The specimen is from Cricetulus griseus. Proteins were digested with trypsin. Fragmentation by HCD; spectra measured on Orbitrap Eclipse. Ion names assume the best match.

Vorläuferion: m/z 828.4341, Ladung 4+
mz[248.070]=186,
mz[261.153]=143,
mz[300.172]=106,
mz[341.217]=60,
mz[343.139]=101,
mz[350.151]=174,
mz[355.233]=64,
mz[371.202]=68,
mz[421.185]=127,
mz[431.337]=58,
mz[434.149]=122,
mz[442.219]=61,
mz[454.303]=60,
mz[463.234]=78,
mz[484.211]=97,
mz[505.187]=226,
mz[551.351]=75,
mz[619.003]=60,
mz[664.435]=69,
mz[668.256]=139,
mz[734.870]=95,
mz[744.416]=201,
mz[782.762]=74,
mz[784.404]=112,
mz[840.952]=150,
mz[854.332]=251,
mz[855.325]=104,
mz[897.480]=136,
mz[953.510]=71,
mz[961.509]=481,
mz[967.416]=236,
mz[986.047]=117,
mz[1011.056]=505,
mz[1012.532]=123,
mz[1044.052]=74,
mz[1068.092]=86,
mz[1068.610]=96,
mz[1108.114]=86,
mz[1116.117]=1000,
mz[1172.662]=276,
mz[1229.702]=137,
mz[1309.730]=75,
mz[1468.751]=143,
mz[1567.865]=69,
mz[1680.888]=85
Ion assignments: y2 +NK 261.153 | y12 1468.751 | y12²⁺ 734.870 | y13²⁺ +V 784.404 | y14 +L 1680.888 | y14²⁺ 840.952 | y15²⁺ +I 897.480 | y17²⁺ +GA 961.509 | y18²⁺ +V 1011.056 | y20²⁺ +PI 1116.117 | y20³⁺ 744.416 | y21²⁺ +L 1172.662 | b2 +SC[+57.0215] 248.070 | b3 +W 434.149 | b4 +A 505.187 | b5 +Y 668.256 | b6 +W 854.332 | b7 +I 967.416 | WI internal 300.172 | IVGA internal 341.217 | YW internal 350.151 | GAIL internal 355.233 | WAY internal 421.185 | YWI internal 463.234 | PIVGAI internal 551.351
Leading candidate: SC[+57.0215]WAYWILPIVGAILVGFLYRHFTADNK (very strong)
Modifications: carbamidomethylation on C2; Calculated mass: 3309.7161 Da; Precursor mass error: -2.7 ppm; Bond coverage: 14 of 27; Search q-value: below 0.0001; Protein match: Cytochrome b5 type B (LOC113836502, A0A8C2LQD7); Location: 118-145; Order not shown by the fragments: S1-C2, P9-I10, G12-A13, G17-D26, N27-K28